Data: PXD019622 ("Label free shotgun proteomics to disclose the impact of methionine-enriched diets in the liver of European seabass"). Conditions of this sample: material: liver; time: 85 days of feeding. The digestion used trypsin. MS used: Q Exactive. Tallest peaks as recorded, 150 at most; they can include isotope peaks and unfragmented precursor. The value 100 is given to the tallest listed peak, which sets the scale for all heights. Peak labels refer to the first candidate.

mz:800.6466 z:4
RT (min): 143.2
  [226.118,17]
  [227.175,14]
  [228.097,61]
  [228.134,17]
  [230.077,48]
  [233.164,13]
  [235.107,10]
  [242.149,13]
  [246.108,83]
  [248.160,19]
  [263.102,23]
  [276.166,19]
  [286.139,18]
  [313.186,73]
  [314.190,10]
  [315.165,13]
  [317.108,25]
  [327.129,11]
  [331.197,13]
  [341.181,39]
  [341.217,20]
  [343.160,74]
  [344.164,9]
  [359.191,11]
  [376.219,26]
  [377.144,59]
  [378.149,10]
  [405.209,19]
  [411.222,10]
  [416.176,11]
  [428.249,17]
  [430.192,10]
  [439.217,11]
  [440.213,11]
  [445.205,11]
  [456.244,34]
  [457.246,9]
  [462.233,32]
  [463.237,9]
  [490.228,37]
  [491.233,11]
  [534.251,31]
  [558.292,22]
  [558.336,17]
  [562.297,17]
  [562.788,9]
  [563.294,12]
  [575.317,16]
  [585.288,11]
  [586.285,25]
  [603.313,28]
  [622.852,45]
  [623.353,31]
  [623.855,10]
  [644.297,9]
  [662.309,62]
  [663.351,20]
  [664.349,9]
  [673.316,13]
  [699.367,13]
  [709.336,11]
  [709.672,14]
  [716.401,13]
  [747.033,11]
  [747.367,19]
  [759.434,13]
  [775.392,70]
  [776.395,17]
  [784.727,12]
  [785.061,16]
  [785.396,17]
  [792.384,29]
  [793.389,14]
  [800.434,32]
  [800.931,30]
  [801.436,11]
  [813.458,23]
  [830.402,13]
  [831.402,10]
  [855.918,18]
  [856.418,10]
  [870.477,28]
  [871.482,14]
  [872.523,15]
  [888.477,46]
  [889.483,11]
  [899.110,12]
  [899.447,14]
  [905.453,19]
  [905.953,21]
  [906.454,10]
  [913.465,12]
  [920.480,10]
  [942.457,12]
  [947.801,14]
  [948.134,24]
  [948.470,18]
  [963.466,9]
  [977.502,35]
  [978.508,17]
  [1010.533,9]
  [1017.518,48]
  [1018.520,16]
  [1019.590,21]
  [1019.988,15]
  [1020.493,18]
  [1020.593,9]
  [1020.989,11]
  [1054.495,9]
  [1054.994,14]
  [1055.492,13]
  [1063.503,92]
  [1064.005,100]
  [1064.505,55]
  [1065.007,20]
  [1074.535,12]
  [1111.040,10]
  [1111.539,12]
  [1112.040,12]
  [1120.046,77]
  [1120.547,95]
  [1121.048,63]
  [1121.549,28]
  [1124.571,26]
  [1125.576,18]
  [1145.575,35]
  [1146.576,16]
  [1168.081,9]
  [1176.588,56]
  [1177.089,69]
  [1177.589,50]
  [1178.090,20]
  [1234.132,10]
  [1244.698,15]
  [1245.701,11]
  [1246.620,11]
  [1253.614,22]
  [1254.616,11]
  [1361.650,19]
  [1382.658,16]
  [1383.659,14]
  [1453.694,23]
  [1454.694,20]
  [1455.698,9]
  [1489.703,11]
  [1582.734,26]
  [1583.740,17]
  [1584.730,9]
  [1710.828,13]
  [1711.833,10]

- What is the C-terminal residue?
  K (lysine).

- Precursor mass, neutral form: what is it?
  Neutral mass: 3198.557 Da; formula: (m/z − 1.00728) × 4.

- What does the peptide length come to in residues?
  It has 29 residues.

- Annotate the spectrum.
  y2 at 248.16, y4 at 376.22, y5 at 562.30, y6 at 663.35, y7 at 792.38, y8 at 920.48, y9 at 977.50, y10 at 1124.57, y10^2 at 562.79, y11 at 1253.61, y12 at 1382.66, y13 at 1453.69, y14 at 1582.73, y15 at 1710.83, y15^2 at 855.92, y16^2 at 905.45, y18^2 at 1019.99, y19^2 at 1063.50, y19^3 at 709.34, y20^2 at 1120.05, y20^3 at 747.03, y21^2 at 1176.59, y21^3 at 784.73, y25^3 at 947.80, b3 at 246.11, b4 at 359.19, y19-H2O^2 at 1054.50, y19-NH3^2 at 1054.99, y20-H2O^2 at 1111.04, b3-H2O at 228.10, b4-H2O at 341.18, b8-H2O at 830.40, a4 at 331.20, internal ISN at 315.17, internal SND at 317.11, internal NLL at 341.22, internal DNL at 343.16, internal FDN at 377.14, internal SNDV at 416.18, internal LISN at 428.25, internal ISND at 430.19, internal DNLL at 456.24, internal EFGK at 462.23, internal IFDN at 490.23, internal DNL isotope at 344.16, internal FDN isotope at 378.15, internal DNLL isotope at 457.25, internal EFGK isotope at 463.24, internal IFDN isotope at 491.23, y10^2 isotope at 563.29, y6 isotope at 664.35, y19^3 isotope at 709.67, y20^3 isotope at 747.37, y21^3 isotope at 785.06, y21^3 2nd isotope at 785.40, y7 isotope at 793.39, b8-H2O isotope at 831.40, y15^2 isotope at 856.42, y16^2 isotope at 905.95, y16^2 2nd isotope at 906.45, y25^3 isotope at 948.13, y25^3 2nd isotope at 948.47, y9 isotope at 978.51, y18^2 isotope at 1020.49, y18^2 2nd isotope at 1020.99, y19-NH3^2 isotope at 1055.49, y19^2 isotope at 1064.01, y19^2 2nd isotope at 1064.51, y19^2 3rd isotope at 1065.01, y20-H2O^2 isotope at 1111.54, y20-H2O^2 2nd isotope at 1112.04, y20^2 isotope at 1120.55, y20^2 2nd isotope at 1121.05, y20^2 3rd isotope at 1121.55, y10 isotope at 1125.58, y21^2 isotope at 1177.09, y21^2 2nd isotope at 1177.59, y21^2 3rd isotope at 1178.09, y11 isotope at 1254.62, y12 isotope at 1383.66, y13 isotope at 1454.69, y13 2nd isotope at 1455.70, y14 isotope at 1583.74, y14 2nd isotope at 1584.73, y15 isotope at 1711.83

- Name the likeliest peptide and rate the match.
    SGTIFDNLLISNDVKEAEEFGKETWGATK - near certain, 99%

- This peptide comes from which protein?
  Calreticulin (LOC127350813, A0A8C4GYM3), residues 325 to 353; the same sequence is also encoded elsewhere (other genes: 1).

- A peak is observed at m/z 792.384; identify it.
  The peak at m/z 792.384 is y7: the last 7 residues (ETWGATK), charge 1+.